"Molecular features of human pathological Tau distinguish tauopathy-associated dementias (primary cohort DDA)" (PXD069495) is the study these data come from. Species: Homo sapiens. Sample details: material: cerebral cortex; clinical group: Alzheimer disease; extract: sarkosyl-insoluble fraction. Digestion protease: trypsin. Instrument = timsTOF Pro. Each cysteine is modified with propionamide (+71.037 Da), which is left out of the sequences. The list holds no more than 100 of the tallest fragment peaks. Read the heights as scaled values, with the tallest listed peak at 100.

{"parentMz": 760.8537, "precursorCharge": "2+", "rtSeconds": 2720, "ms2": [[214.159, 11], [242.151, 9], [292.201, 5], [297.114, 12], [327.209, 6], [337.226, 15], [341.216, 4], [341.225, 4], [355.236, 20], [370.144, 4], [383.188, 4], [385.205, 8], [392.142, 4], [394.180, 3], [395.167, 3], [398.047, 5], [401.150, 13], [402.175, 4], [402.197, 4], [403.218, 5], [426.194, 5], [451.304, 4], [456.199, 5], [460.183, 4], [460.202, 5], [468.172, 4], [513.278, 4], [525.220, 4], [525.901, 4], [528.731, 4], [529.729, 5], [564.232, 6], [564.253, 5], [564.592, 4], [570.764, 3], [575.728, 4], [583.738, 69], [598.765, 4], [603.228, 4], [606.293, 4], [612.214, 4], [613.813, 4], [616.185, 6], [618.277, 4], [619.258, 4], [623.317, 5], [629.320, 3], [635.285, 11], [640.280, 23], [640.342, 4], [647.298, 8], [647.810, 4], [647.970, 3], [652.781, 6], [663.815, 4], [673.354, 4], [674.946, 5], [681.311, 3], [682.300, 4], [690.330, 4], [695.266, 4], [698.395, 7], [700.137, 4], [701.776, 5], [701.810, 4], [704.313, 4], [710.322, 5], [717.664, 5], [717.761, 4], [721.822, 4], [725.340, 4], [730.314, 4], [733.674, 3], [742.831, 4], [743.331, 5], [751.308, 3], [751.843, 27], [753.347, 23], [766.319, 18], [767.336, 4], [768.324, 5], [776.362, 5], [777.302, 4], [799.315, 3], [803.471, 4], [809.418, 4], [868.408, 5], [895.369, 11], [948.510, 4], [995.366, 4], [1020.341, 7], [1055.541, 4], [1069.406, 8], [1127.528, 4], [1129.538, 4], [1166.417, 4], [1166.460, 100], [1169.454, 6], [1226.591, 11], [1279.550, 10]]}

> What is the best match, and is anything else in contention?
QLLPCEMACNEK (99%)

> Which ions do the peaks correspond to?
y9 (1166.460), y9(2+) (583.738), precursor-H2O(2+) (751.843), y10(2+) (640.280), b3 (355.236), y6 (766.319), b3-H2O (337.226), int PCE (401.150), y5 (635.285), y7 (895.369), a2 (214.159), y10 (1279.550), b2 (242.151), y8 (1069.406), y4 (564.253), b7-H2O (868.408), int PCEMA (603.228)

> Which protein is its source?
N-acetylneuraminate-9-phosphate synthase (NANS, Q9NR45), residues 279 to 290.